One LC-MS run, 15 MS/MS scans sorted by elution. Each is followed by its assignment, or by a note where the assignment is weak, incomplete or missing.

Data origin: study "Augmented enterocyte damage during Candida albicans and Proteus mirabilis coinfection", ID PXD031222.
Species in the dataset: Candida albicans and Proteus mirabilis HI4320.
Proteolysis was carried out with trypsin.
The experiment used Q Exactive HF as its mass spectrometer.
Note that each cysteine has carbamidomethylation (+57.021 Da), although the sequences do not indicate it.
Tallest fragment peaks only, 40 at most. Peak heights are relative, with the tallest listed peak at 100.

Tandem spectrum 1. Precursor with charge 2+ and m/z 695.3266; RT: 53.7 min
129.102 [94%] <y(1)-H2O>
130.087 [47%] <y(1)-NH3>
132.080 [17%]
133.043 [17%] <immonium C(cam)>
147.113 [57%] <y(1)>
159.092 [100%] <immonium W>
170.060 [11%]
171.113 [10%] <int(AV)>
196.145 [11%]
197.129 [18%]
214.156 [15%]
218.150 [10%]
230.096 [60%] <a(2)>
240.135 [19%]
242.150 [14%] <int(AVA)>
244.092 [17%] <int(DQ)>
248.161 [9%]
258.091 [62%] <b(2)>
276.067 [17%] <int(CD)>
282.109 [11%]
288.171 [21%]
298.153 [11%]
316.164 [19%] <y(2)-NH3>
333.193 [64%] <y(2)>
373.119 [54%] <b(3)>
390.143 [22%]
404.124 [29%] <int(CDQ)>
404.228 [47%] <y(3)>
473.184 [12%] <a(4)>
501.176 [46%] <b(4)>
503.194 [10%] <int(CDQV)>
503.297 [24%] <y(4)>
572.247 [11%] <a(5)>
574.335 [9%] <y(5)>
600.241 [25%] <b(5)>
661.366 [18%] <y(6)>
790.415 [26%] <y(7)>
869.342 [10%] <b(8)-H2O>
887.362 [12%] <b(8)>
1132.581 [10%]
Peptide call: PCDQVESAVAWK - 0.99

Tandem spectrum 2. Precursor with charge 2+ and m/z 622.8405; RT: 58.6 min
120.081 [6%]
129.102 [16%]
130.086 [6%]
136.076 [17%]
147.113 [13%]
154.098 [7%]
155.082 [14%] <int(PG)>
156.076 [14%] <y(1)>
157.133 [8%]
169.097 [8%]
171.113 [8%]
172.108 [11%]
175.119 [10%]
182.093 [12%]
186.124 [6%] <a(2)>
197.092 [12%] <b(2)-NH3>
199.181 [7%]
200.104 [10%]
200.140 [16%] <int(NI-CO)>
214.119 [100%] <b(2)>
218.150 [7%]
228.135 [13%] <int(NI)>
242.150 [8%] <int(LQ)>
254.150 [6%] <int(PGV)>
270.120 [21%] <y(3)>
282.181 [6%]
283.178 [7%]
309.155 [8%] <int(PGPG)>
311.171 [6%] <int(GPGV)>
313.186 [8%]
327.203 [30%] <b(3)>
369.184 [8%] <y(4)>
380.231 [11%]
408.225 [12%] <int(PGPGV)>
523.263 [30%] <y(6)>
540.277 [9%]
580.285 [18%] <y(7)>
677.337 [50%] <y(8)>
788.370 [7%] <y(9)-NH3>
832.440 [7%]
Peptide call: VNILQPGPGVGGH - 0.99

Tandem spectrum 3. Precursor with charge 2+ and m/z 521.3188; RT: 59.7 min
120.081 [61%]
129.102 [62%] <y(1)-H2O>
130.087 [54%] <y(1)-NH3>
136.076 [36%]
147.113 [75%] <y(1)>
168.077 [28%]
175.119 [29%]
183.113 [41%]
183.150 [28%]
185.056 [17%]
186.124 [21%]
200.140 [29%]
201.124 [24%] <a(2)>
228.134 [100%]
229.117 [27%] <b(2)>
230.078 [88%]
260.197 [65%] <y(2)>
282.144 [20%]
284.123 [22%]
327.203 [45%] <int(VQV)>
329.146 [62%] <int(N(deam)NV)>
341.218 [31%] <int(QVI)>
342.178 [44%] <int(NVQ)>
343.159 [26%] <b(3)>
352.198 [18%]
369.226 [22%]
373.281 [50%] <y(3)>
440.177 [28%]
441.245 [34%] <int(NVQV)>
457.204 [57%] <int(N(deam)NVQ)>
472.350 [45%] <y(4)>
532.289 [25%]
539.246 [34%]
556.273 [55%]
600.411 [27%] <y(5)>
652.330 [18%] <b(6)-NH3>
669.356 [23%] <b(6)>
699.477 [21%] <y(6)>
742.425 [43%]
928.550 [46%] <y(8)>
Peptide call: IN(deam)NVQVILK - 0.55; alternatively INN(deam)VQVILK - 0.45
These differ only in where the modification sits.

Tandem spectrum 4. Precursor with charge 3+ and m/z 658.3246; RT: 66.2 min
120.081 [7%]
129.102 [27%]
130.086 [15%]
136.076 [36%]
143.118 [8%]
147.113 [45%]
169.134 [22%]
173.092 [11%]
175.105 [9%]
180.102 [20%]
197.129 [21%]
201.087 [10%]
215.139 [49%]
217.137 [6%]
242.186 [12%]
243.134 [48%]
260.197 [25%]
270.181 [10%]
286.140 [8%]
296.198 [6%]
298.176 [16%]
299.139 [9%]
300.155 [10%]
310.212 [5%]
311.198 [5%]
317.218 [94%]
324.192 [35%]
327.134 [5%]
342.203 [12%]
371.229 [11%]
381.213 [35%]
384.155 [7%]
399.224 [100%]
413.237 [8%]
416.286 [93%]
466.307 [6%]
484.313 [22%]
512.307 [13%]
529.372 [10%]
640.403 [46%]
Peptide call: no reliable match

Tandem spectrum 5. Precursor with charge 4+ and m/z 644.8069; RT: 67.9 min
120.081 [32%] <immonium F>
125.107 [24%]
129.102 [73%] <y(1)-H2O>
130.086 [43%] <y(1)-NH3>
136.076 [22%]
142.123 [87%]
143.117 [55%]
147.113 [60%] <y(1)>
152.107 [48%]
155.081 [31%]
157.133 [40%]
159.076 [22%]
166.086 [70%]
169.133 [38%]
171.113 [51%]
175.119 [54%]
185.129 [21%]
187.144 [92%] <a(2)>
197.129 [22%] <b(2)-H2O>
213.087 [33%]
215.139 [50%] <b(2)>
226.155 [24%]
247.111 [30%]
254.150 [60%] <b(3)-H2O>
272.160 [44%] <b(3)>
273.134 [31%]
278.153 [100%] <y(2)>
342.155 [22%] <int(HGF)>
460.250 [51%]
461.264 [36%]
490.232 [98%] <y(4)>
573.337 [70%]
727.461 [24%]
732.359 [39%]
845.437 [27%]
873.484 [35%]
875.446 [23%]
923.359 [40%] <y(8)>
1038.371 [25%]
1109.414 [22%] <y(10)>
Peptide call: LTGLTPGVHGFHIHAN(deam)GSCEPDMK - 0.90

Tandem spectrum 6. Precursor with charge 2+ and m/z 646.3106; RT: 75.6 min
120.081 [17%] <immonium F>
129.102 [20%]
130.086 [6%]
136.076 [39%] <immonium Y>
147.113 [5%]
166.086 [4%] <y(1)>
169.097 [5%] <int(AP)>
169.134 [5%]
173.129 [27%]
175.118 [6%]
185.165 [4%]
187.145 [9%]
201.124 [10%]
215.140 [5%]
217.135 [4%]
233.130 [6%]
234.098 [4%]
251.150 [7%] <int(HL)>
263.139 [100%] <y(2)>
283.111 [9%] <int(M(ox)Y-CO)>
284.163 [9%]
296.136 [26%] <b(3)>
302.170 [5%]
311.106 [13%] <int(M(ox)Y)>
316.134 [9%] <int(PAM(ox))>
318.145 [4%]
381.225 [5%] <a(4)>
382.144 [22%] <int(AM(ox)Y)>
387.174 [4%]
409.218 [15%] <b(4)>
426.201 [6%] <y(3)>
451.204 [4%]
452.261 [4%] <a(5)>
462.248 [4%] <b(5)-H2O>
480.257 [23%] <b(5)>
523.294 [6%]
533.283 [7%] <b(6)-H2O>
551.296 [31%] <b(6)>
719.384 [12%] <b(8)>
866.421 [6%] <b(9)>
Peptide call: GTHLAAPAM(ox)YPF - 0.99

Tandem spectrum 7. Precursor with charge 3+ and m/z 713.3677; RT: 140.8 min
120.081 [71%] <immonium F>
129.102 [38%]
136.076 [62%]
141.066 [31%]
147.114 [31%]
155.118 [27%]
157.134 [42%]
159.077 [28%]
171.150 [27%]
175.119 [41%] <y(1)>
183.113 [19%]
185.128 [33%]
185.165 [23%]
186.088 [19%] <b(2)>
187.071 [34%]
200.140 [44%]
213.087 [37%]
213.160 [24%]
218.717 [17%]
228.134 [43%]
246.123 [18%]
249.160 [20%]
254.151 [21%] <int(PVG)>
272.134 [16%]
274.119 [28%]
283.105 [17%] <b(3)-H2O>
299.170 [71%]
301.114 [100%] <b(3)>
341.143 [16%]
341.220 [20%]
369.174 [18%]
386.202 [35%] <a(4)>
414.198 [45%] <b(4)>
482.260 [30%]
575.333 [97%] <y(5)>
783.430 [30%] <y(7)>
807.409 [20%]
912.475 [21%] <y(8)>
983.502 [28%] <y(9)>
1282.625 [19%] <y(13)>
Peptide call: NAN(deam)LIVVMGGNAAEAHPVGFR - 0.45; alternatively N(deam)ANLIVVMGGNAAEAHPVGFR - 0.45
These differ only in where the modification sits.

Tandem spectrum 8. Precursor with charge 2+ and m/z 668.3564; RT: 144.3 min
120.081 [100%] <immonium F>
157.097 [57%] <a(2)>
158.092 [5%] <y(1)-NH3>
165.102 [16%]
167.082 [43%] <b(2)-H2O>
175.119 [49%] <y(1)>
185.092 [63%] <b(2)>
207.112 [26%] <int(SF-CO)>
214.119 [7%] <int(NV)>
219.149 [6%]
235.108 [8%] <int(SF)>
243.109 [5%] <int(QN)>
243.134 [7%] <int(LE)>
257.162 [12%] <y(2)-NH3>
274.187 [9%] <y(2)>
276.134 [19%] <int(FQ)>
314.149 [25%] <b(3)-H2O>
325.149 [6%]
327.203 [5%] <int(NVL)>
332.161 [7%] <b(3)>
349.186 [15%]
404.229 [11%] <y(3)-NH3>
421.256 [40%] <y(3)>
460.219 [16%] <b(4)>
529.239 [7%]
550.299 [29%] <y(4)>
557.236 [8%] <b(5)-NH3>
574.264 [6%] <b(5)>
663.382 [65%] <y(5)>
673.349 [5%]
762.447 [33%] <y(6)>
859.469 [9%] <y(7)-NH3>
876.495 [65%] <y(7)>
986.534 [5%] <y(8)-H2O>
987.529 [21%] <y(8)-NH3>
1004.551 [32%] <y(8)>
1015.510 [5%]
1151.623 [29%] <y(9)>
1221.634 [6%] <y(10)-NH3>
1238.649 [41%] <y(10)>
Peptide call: PSFQNVLEFVR - 0.99

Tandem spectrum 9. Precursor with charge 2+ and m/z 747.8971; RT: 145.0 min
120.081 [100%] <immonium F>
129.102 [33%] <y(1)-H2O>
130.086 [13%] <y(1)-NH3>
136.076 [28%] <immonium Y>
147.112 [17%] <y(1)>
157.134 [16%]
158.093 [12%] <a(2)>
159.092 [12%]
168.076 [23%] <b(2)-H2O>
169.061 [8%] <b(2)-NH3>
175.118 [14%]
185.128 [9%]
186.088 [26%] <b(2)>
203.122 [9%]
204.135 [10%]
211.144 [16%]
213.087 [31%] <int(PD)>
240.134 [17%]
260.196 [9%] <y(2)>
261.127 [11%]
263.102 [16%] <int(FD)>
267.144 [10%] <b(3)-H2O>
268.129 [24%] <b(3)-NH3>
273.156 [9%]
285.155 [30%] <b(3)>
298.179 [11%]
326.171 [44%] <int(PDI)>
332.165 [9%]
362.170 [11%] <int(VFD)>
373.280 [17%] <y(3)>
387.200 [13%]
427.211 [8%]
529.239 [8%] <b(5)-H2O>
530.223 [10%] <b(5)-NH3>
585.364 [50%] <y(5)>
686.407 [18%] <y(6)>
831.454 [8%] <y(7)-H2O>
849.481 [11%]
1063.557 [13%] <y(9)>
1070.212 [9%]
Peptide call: QGVFDVYTPDILK - 0.99

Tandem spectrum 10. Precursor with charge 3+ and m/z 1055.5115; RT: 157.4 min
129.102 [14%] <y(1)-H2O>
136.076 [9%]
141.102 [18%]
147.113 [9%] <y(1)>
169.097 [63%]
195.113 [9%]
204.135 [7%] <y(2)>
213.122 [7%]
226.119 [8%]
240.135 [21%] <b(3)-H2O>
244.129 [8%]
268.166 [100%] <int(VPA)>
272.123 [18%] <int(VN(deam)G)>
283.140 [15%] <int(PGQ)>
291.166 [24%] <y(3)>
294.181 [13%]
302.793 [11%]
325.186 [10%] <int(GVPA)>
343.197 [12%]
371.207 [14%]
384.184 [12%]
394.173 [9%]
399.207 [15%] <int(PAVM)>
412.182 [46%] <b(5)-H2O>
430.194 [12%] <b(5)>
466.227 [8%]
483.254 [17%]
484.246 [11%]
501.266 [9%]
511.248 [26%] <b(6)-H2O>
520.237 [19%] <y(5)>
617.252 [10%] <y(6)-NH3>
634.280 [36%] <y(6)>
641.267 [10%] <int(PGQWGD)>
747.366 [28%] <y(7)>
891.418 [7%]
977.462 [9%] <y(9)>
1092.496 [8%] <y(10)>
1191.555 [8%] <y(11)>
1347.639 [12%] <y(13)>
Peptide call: GTVN(deam)GVPAVMPGQWGDHLGVVDMVINNDSGK - 0.90

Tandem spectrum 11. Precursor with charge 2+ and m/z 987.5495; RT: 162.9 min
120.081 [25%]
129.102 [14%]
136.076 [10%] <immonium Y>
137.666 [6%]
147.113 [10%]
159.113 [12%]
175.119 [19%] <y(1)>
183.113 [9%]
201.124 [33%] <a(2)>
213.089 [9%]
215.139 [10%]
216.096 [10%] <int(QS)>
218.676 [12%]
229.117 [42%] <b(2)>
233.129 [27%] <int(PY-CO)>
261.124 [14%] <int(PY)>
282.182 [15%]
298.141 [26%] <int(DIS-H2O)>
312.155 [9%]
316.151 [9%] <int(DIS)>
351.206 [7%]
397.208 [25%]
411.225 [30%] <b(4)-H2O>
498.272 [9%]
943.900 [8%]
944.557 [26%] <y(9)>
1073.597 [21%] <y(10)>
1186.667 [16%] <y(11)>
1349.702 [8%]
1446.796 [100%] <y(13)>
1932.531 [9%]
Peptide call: IDISVPYLEGTAQSVLLR - 0.85

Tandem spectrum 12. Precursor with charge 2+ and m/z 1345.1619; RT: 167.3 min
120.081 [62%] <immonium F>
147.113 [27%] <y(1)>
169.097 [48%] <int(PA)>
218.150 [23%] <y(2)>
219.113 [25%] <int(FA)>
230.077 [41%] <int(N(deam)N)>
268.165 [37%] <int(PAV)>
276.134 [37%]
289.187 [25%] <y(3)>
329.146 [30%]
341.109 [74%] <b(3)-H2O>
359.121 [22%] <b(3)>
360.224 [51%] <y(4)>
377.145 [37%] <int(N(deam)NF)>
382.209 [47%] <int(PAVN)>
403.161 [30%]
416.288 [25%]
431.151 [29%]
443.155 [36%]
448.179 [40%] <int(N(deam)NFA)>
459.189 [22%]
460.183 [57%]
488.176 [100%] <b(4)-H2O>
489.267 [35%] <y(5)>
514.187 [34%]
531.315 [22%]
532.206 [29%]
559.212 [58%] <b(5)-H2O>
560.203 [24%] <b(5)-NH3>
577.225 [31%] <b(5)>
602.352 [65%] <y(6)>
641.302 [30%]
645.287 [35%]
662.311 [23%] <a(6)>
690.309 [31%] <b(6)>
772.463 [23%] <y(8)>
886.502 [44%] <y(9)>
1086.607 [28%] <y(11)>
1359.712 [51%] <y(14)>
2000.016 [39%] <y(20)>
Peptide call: EN(deam)NFALPAVNCVGTDSINAVLEAAAK - 0.50; alternatively ENN(deam)FALPAVNCVGTDSINAVLEAAAK - 0.45
These differ only in where the modification sits.

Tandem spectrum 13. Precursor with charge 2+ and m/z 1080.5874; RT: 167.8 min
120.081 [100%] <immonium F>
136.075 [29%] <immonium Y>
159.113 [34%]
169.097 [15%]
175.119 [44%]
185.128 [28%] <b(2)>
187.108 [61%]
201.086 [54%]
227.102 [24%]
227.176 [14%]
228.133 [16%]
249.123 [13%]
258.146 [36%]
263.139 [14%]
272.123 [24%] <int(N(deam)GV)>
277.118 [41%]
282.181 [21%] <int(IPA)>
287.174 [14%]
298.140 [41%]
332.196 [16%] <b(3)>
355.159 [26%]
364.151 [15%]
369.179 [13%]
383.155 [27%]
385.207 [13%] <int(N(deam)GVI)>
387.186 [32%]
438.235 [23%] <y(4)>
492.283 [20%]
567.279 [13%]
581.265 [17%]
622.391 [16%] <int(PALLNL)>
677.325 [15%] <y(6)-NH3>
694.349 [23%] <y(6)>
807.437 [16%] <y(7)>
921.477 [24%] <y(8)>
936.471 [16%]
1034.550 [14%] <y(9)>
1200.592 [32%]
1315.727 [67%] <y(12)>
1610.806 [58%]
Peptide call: LAFEN(deam)GVIPALLNLQQAGYK - 0.90

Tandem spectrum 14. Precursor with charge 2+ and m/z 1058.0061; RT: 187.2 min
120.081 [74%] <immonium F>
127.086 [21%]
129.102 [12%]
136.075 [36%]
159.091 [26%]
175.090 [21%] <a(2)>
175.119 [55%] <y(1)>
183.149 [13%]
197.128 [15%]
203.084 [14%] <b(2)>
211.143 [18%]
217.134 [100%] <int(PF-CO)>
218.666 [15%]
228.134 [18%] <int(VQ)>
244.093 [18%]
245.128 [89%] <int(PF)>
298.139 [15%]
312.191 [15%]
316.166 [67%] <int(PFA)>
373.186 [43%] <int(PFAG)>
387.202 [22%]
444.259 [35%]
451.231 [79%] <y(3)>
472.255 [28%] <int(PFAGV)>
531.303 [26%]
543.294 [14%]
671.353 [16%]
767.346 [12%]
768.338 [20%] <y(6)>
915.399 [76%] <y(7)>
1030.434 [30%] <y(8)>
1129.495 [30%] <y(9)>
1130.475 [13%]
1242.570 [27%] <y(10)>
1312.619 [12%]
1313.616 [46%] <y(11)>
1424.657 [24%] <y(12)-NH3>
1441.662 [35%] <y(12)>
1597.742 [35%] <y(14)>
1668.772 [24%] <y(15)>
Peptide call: AMPFAGVQALVDFMADFER - 0.99

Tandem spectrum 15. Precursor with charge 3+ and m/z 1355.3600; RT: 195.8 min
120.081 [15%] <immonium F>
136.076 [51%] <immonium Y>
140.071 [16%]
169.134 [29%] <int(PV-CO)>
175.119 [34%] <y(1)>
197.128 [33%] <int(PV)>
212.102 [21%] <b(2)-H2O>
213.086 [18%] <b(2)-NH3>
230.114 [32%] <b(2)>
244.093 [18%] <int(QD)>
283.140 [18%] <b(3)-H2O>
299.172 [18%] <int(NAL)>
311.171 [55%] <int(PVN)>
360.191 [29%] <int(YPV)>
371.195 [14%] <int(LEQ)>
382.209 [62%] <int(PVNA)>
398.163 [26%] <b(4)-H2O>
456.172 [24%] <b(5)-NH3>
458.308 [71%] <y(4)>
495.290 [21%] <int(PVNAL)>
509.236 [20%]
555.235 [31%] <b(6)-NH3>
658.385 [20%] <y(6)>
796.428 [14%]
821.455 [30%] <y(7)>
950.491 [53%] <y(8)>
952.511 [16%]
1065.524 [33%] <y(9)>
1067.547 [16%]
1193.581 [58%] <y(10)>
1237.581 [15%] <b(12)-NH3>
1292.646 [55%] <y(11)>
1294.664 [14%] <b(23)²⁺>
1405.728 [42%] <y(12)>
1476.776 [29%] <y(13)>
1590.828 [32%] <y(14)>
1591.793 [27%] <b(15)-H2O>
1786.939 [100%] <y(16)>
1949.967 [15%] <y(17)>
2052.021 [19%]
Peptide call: QTAN(deam)GVVDAFIHILEQYLTYPVNALVQDEYAEGLLR - 0.90